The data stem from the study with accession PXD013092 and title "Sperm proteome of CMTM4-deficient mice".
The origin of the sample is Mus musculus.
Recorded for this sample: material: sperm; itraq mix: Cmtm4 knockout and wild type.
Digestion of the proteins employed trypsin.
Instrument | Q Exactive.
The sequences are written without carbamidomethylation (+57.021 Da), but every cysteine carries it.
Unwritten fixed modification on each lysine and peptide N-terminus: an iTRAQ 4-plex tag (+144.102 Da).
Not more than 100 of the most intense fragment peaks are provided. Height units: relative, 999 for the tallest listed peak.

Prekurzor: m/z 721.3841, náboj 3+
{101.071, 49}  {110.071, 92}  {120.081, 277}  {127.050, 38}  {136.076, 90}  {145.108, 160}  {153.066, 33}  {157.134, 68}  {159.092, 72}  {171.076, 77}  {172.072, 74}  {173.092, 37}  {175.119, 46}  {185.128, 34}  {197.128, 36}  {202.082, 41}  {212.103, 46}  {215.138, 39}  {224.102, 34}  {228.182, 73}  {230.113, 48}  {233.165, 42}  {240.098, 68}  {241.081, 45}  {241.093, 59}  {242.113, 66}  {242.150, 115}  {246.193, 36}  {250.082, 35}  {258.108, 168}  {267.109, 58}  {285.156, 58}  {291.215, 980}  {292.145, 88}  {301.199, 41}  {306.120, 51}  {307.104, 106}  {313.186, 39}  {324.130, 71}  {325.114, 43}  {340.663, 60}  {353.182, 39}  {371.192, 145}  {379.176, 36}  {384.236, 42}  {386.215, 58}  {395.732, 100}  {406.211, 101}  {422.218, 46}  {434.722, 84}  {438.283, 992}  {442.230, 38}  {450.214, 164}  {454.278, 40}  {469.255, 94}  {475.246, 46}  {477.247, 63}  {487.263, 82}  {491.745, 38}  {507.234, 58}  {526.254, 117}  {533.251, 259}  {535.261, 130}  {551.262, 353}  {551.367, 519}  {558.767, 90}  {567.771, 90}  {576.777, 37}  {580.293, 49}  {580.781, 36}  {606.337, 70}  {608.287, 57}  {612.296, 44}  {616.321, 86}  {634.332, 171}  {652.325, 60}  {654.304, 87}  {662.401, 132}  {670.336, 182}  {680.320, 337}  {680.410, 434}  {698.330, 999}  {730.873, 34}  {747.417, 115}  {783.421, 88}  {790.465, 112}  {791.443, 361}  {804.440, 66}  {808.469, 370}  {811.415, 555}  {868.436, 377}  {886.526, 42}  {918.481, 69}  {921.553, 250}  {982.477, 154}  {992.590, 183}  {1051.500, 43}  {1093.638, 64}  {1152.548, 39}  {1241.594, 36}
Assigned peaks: imm. Q (101.071) | imm. F (120.081) | cleaved tag (145.108) | int. AI-CO (157.134) | int. GN (172.072) | int. AT (173.092) | int. AI (185.128) | int. NS (202.082) | int. QE-CO (230.113) | int. QE-H2O (240.098) | int. IQ (242.150) | int. QE (258.108) | int. IGN (285.156) | y1 (291.215) | b1 (292.145) | int. AIQ (313.186) | int. IQE-H2O (353.182) | int. IQE (371.192) | b2 (379.176) | b3-CH4SO (386.215) | y5-H2O^2+ (395.732) | a3 (422.218) | y2 (438.283) | int. AIQE (442.230) | b3 (450.214) | b4-CH4SO (487.263) | b4-H2O (533.251) | b4 (551.262) | y3 (551.367) | b5-CH4SO (634.332) | y4-H2O (662.401) | a5 (670.336) | b5-H2O (680.320) | y4 (680.410) | b5 (698.330) | b6-CH4SO (747.417) | a6 (783.421) | y5-H2O (790.465) | y5-NH3 (791.443) | b7-CH4SO (804.440) | y5 (808.469) | b6 (811.415) | b7 (868.436) | b8-CH4SO (918.481) | y6 (921.553) | b8 (982.477) | y7 (992.590) | b9-H2O (1051.500) | y8 (1093.638) | b10-H2O (1152.548) | b11 (1241.594)
Sequence: M[Oxidation]SATFIGNSTAIQELFK
P(correct): 80%
Other candidates: M[Oxidation]ASTFIGNSTAIQELFK [15%]
Measured neutral mass: 2161.130 Da